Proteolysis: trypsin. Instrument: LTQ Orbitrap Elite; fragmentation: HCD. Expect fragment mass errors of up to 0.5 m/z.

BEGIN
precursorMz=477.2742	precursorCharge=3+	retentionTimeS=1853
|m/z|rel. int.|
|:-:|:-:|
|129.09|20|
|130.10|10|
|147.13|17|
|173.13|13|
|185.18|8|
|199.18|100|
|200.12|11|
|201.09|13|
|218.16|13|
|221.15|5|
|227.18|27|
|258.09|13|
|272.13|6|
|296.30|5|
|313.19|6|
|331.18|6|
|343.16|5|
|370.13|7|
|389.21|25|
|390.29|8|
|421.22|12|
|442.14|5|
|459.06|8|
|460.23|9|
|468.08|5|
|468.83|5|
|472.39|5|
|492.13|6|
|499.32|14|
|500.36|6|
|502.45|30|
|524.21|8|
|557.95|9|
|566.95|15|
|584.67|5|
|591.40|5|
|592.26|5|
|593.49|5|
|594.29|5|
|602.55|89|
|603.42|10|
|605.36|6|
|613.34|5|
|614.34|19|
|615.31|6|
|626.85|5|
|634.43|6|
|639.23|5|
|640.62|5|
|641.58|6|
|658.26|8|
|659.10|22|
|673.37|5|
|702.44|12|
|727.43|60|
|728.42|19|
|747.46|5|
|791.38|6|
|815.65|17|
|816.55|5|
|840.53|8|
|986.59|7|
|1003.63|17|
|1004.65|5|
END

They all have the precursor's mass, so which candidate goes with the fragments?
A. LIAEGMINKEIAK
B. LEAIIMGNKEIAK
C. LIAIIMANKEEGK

A

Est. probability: 0.99
Identified fragments: 129.09 is y1-18 | 147.13 is y1 | 199.18 is a2 | 201.09 is y2-17 | 218.16 is y2 | 227.18 is b2 | 331.18 is y3 | 460.23 is y4 | 502.45 is y9(2+) | 557.95 is y10-18(2+) | 566.95 is y10(2+) | 602.55 is y11(2+) | 659.10 is y12(2+) | 702.44 is y6 | 815.65 is y7 | 816.55 is y7 iso1 | 986.59 is y9-17 | 1003.63 is y9 | 1004.65 is y9 iso1